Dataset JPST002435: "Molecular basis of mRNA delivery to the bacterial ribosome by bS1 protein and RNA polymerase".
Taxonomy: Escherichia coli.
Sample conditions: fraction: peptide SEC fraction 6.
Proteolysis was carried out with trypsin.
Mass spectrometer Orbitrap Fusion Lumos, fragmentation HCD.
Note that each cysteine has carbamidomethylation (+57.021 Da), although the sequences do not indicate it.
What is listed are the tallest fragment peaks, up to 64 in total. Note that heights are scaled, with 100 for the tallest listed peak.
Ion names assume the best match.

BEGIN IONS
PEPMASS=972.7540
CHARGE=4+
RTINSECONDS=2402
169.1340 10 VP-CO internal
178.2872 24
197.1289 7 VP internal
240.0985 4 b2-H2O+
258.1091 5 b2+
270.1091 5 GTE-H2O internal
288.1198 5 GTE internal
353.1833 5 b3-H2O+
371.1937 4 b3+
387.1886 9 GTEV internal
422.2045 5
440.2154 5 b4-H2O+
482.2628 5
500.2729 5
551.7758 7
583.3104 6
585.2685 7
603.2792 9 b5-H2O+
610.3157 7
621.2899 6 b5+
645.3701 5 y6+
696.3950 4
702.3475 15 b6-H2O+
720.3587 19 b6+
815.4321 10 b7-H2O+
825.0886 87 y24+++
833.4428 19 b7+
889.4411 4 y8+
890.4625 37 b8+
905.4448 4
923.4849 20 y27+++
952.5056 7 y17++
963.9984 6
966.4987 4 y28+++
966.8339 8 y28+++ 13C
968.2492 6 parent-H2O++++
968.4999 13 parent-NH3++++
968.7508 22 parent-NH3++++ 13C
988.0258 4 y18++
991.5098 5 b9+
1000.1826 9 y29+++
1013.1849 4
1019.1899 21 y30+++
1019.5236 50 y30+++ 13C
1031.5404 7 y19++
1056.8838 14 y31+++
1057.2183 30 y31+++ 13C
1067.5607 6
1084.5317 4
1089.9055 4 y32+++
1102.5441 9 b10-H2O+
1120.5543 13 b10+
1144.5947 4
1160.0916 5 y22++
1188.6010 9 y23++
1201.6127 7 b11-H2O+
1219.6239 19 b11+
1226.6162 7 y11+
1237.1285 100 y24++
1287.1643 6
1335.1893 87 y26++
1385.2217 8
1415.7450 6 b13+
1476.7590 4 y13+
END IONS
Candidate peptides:
1. EQLSYVIGTEVPVPGGEASAIQSVHITHVEDAANTLR, 99%
Modifications: none
Molecular formula: C169H271N47O58
Matched intensity: 87%
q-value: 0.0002
Residues the ladder does not order: E1-Q2, S4-Y5, P12-V13, G16-A18, I21-V24, H25-I26, T27-V29, E30-D31, A32-R37